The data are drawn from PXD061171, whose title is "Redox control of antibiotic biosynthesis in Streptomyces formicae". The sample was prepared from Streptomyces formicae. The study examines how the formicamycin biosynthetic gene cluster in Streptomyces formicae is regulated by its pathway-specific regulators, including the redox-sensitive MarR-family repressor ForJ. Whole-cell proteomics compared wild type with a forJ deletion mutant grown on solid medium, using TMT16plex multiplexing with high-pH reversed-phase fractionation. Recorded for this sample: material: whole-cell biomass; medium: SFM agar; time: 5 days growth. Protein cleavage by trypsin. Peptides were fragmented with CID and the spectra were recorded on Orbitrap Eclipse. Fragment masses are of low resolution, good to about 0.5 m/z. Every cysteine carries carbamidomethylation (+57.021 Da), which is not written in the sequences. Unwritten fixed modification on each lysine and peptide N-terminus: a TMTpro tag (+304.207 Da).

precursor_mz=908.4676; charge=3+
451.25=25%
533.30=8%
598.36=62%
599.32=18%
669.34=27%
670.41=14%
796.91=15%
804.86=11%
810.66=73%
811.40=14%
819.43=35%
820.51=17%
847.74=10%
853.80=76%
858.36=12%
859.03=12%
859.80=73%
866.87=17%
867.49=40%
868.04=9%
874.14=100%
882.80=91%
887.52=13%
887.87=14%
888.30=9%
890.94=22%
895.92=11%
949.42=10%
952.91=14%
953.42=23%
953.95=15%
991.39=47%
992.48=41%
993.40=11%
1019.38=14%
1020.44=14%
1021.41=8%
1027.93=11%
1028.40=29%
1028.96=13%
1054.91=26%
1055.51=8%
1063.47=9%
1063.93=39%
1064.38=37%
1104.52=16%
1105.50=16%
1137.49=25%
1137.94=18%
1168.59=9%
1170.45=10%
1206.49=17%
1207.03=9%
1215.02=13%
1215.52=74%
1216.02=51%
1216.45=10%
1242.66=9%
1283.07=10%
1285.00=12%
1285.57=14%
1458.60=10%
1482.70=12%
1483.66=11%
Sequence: LDSESLAFVTDHIGDFEASLPR (prob. 90%)
Mods: only the fixed ones
Monoisotopic mass: 2722.3775 Da
Precursor mass error: +1.3 ppm
Backbone bonds with an ion: 9 of 21
From protein: Aminopeptidase N (KY5_2782, A0A291Q7N3)
Protein positions: 551-572
Protein's organism: Streptomyces formicae
Precursor neutral mass: 2722.381 Da
What each peak is: 819.43 y7, 991.39 y9, 1104.52 y10, 887.87 y16++, 533.30 b2, 949.42 b6, 1020.44 b7, 1482.70 b11, 810.66 b12++, 866.87 b13++, 895.92 b14++, 953.42 b15++, 1170.45 b19++, 820.51 y7 isotope, 1021.41 b7 isotope, 1483.66 b11 isotope